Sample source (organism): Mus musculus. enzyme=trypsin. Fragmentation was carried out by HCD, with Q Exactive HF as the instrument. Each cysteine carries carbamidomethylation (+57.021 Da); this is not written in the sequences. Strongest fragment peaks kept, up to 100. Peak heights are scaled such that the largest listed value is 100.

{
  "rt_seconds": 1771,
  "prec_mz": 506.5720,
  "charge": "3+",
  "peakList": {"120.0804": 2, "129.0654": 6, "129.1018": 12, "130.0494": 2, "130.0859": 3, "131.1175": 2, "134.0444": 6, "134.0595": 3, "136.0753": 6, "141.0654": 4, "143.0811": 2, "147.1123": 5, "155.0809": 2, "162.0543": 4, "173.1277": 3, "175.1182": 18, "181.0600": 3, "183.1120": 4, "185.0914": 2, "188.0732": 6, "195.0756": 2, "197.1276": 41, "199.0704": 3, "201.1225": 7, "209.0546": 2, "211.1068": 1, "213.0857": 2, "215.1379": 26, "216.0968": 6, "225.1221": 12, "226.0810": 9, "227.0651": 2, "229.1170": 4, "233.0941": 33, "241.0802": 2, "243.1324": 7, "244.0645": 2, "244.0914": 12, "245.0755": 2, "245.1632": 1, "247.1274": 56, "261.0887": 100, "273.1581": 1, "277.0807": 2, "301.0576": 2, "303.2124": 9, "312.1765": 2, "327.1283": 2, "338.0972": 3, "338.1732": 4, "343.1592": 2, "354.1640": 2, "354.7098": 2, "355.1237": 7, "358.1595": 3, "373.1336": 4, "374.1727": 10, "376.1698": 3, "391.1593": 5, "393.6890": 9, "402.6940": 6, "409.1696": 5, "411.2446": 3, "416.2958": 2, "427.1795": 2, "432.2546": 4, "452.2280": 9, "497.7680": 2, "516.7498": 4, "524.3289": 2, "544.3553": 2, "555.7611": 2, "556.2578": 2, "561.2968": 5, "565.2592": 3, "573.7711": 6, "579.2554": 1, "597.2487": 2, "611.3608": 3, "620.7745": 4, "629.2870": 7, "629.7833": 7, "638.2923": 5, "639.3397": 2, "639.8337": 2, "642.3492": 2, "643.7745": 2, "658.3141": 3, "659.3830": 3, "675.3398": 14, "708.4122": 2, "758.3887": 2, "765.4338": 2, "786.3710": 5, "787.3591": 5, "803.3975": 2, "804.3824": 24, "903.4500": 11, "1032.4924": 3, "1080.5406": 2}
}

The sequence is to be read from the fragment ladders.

Given a precursor m/z of 506.5720 and a charge of 3+, the neutral mass equals 1516.694 Da.

y series read C-terminus first; origin at water plus a proton (19.018):
y1 175.1182: +156.1004 = R
y2 303.2124: +128.0942 = K
y3 432.2546: +129.0422 = a gap consistent with E
y4 561.2968: +129.0422 = E
y5 675.3398: +114.0430 = N
y6 804.3824: +129.0426 = E
y7 903.4500: +99.0676 = V
y8 1032.4924: +129.0424 = E
Step from the final y ion to the whole peptide (MH+): 485.21 = a gap, left open

Together the steps give (485.21 Da)EVENE(129.0422 Da)KR, with each open stretch written as its mass.

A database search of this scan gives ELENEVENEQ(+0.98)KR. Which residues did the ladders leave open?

ELEN accounts for the 485.21 gap (calc. 485.212).
Q(+0.98) accounts for the 129.0422 gap (calc. 129.043).
The whole peptide comes to 1516.701 Da, against 1516.694 measured.

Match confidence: very strong, 99%
Annotated peaks: [(175.1182, "y1"), (215.1379, "a2"), (225.1221, "b2-H2O"), (243.1324, "b2"), (303.2124, "y2"), (338.1732, "y5++"), (343.1592, "internal NEV"), (354.1640, "b3-H2O"), (355.1237, "internal ENE-H2O"), (358.1595, "internal EVE"), (373.1336, "internal ENE"), (393.6890, "y6-H2O++"), (402.6940, "y6++"), (432.2546, "y3"), (452.2280, "y7++"), (516.7498, "y8++"), (561.2968, "y4"), (565.2592, "y9-NH3++"), (573.7711, "y9++"), (597.2487, "b5-H2O"), (629.2870, "y10-H2O++"), (629.7833, "y10-NH3++"), (638.2923, "y10++"), (658.3141, "y5-NH3"), (675.3398, "y5"), (786.3710, "y6-H2O"), (787.3591, "y6-NH3"), (804.3824, "y6"), (903.4500, "y7"), (1032.4924, "y8")]